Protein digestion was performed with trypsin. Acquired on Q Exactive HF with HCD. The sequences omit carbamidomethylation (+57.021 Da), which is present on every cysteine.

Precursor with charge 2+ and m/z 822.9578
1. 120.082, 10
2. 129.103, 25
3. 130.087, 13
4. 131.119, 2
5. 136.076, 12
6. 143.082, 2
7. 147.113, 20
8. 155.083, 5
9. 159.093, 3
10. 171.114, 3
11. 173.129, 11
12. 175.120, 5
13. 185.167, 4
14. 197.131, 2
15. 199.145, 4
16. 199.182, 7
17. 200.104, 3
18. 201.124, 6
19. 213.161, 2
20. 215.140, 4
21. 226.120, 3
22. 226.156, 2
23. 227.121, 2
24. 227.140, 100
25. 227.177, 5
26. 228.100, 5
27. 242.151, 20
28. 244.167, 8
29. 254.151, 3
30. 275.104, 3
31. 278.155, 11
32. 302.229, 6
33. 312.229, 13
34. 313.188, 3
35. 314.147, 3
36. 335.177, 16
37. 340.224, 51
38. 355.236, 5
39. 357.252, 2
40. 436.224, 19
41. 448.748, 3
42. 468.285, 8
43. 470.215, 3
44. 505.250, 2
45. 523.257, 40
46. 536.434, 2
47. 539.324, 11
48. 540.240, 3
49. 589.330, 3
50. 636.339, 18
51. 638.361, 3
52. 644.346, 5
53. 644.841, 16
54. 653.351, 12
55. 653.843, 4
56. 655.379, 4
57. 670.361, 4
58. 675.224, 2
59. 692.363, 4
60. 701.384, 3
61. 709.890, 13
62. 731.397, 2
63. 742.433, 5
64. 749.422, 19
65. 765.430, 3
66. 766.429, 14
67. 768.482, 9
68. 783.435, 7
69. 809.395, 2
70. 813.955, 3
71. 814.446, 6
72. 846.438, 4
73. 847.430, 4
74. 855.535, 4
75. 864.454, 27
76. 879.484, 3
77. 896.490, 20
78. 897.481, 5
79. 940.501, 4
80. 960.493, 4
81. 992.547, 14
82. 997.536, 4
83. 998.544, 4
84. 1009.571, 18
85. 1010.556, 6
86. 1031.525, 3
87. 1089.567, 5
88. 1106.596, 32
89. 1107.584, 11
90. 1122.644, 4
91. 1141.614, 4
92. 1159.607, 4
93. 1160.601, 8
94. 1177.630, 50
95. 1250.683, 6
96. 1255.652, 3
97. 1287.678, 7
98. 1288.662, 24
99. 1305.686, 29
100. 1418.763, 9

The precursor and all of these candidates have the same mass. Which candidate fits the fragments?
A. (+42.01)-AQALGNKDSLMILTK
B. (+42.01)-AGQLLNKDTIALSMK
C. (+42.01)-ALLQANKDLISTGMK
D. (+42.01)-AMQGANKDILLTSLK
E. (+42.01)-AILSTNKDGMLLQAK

(+42.01)-ALLQANKDLISTGMK, option C. For the b and y ions, the match counts are 2 for A, 3 for B, 23 for C, 2 for D and 8 for E.

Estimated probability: 0.99
Fragment ions: [(129.103, "y1-H2O"), (130.087, "y1-NH3"), (147.113, "y1"), (173.129, "internal-IS-CO"), (199.145, "a2"), (199.182, "internal-LL-CO"), (200.104, "internal-QA"), (201.124, "internal-IS"), (227.140, "b2"), (227.177, "internal-LL"), (242.151, "internal-LQ"), (278.155, "y2"), (312.229, "a3"), (313.188, "internal-LQA"), (314.147, "internal-QAN"), (335.177, "y3"), (340.224, "b3"), (355.236, "internal-LLQ"), (436.224, "y4"), (448.748, "b8^2+"), (468.285, "b4"), (505.250, "y5-H2O"), (523.257, "y5"), (539.324, "b5"), (636.339, "y6"), (644.346, "y12-H2O^2+"), (644.841, "y12-NH3^2+"), (701.384, "y13-NH3^2+"), (709.890, "y13^2+"), (749.422, "y7"), (766.429, "y14^2+"), (813.955, "precursor-H2O^2+"), (814.446, "precursor-NH3^2+"), (846.438, "y8-H2O"), (847.430, "y8-NH3"), (864.454, "y8"), (896.490, "b8"), (992.547, "y9"), (1009.571, "b9"), (1089.567, "y10-NH3"), (1106.596, "y10"), (1122.644, "b10"), (1159.607, "y11-H2O"), (1160.601, "y11-NH3"), (1177.630, "y11"), (1287.678, "y12-H2O"), (1288.662, "y12-NH3"), (1305.686, "y12"), (1418.763, "y13")]